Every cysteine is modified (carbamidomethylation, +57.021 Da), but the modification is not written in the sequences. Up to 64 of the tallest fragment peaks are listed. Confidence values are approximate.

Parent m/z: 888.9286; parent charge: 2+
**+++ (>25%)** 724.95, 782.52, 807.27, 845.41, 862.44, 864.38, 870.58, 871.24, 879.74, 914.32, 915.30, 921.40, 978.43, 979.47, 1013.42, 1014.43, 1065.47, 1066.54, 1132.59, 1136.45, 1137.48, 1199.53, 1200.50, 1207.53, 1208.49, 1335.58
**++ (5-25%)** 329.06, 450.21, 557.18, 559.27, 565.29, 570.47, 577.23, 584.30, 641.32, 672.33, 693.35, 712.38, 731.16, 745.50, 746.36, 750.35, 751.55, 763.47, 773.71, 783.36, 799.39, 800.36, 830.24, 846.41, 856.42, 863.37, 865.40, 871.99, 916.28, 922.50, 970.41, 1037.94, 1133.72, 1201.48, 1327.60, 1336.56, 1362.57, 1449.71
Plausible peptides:
  WAALQAASGGGGGGADGAFR | 99%
Theoretical neutral mass: 1775.8339 Da
Precursor error: +4.9 ppm
Cleavages seen: 13 of 19
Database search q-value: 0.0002
Peaks accounted for:
450.21  y4
565.29  y5
693.35  y7
750.35  y8
807.27  y9
864.38  y10
921.40  y11
978.43  y12
1065.47  y13
1136.45  y14
1207.53  y15
1335.58  y16
724.95  y17^2
329.06  b3
641.32  b6
712.38  b7
799.39  b8
856.42  b9
970.41  b11
1327.60  b16
879.74  prec-H2O^2
865.40  y10+i
922.50  y11+i
979.47  y12+i
1066.54  y13+i
1137.48  y14+i
1208.49  y15+i
1336.56  y16+i

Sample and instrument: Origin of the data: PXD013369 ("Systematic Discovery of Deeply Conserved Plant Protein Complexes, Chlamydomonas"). This sample is of Chlamydomonas reinhardtii origin. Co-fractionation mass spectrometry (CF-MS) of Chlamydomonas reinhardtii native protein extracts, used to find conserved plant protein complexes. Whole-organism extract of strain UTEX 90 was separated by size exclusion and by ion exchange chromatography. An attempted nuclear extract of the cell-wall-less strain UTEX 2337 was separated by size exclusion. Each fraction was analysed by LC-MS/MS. The proteins had been digested by trypsin. Fragment masses are of low resolution, good to about 0.5 m/z.